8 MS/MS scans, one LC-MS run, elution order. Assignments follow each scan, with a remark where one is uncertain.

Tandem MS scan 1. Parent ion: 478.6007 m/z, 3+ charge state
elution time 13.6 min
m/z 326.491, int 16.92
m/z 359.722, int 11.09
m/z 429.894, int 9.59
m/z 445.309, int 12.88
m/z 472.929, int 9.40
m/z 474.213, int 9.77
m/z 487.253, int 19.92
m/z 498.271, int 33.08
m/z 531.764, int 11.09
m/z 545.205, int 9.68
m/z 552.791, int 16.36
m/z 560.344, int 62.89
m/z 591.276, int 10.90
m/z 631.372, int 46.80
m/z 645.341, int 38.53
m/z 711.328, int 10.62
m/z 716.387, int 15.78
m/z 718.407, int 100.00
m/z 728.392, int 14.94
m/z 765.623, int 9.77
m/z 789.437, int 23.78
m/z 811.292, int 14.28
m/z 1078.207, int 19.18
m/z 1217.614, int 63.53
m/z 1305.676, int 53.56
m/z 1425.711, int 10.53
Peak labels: none
Top candidate: not identified

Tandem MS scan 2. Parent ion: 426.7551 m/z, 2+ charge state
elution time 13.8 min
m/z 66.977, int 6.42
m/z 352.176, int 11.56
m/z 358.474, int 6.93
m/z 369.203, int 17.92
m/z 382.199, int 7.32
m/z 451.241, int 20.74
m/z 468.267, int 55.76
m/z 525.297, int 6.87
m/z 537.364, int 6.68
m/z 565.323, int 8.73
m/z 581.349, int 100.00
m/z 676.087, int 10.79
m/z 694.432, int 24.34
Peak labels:
- y4, 468.267
- y5 +L, 581.349
- y6 +L, 694.432
- y4-NH3, 451.241
Top candidate: GTLLGVHR [favoured]

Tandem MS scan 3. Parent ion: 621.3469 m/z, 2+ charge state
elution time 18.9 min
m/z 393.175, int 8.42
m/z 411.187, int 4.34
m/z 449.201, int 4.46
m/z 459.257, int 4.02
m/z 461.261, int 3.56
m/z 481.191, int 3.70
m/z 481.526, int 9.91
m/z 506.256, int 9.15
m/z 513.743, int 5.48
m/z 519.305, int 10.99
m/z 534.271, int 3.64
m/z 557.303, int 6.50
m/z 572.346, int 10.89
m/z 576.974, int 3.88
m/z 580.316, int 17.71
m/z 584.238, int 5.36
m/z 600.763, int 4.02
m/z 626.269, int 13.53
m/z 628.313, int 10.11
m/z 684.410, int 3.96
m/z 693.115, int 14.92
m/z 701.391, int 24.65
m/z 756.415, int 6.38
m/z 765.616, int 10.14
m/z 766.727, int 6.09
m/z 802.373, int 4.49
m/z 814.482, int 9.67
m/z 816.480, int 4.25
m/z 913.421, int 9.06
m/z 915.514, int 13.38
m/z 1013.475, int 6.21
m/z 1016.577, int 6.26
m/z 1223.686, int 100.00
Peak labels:
- y5, 572.346
- y6 +E, 701.391
- y7 +L, 814.482
- y8 +T, 915.514
- y9 +T, 1016.577
- b4-NH3, 411.187
Top candidate: QPTTLELNVAR [probable]
Elemental formula: C53H92N16O18 | Precursor error: +1.4 ppm | Intensity explained: 19% | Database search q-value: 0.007

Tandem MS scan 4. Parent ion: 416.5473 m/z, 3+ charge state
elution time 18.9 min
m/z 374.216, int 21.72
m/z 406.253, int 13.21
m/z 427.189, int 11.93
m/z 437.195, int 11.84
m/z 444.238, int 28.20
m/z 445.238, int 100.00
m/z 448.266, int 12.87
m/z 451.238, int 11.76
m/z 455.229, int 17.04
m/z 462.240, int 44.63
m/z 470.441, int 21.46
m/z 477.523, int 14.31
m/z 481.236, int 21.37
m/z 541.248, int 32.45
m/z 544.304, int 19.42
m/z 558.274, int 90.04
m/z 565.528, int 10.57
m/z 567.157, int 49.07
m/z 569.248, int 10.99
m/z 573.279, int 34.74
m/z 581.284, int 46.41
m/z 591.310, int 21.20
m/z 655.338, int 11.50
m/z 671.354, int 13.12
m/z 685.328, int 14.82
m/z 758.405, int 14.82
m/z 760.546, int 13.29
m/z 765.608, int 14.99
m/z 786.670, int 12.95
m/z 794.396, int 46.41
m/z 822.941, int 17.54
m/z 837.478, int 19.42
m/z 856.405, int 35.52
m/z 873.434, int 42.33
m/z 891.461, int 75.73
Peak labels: none
Top candidate: unassigned

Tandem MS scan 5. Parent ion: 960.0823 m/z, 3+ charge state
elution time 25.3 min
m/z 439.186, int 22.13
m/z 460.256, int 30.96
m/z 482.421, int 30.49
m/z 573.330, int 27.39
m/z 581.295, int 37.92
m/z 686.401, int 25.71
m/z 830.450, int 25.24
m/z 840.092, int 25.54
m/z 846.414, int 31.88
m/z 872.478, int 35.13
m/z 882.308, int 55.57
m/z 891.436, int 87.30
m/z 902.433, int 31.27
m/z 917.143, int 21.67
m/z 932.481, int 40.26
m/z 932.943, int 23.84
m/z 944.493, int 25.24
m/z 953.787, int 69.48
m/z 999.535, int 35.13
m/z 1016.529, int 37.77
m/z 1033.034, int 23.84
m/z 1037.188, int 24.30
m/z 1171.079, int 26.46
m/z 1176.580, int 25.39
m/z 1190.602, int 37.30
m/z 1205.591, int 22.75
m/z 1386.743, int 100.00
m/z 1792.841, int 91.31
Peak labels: none
Top candidate: not identified

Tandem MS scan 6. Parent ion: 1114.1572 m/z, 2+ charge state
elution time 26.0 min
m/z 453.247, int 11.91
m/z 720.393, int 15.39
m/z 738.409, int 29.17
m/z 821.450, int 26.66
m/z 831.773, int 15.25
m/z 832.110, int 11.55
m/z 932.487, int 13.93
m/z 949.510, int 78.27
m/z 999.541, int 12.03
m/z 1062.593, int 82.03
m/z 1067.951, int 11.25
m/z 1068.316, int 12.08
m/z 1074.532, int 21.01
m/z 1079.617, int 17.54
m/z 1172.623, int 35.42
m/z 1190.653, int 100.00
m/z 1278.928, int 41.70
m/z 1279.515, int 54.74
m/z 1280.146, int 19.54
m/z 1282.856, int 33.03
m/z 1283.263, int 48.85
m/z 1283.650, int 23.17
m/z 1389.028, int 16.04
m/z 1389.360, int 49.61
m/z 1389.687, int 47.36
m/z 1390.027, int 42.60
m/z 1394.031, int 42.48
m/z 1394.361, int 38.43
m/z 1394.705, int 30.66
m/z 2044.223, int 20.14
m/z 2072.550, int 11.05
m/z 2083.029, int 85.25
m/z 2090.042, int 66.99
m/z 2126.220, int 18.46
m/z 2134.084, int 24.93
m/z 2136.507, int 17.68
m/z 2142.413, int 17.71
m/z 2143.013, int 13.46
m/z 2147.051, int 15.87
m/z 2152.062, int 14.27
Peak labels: none
Top candidate: no reliable match

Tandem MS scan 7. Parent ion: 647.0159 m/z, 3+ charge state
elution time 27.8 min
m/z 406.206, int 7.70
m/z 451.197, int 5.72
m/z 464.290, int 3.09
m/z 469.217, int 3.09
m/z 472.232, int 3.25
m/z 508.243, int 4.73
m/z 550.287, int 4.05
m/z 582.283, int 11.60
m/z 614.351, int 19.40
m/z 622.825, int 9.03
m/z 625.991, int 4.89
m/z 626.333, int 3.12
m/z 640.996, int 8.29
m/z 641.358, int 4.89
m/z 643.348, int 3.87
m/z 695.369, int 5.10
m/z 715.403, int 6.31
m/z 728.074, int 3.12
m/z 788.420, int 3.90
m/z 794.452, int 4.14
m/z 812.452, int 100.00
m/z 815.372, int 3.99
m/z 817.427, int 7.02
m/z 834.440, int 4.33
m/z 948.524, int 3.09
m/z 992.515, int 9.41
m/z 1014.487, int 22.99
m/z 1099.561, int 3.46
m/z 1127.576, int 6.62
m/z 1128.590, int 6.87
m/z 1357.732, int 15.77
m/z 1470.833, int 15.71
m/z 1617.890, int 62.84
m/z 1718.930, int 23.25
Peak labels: none
Top candidate: no confident match

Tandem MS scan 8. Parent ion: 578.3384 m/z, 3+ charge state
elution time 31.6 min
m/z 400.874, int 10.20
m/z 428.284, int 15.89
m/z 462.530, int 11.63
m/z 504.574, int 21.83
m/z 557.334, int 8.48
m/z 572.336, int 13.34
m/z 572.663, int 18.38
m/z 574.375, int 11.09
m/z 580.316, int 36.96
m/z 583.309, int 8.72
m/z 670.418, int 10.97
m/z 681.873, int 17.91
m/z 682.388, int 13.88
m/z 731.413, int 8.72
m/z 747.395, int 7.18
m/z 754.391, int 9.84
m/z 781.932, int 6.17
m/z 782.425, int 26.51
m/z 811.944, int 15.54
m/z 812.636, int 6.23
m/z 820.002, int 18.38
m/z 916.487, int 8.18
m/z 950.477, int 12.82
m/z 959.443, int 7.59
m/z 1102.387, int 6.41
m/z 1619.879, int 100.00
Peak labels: none
Top candidate: unidentified

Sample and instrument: The sample was obtained from Pythium sp. PV So7. Recorded for this sample: strain: Pi-S; material: cell-free culture filtrate; medium: Sabouraud dextrose broth; time: 7 days; treatment: 37 °C (body temperature). Digested with trypsin. Run on Bruker Daltonics micrOTOF series.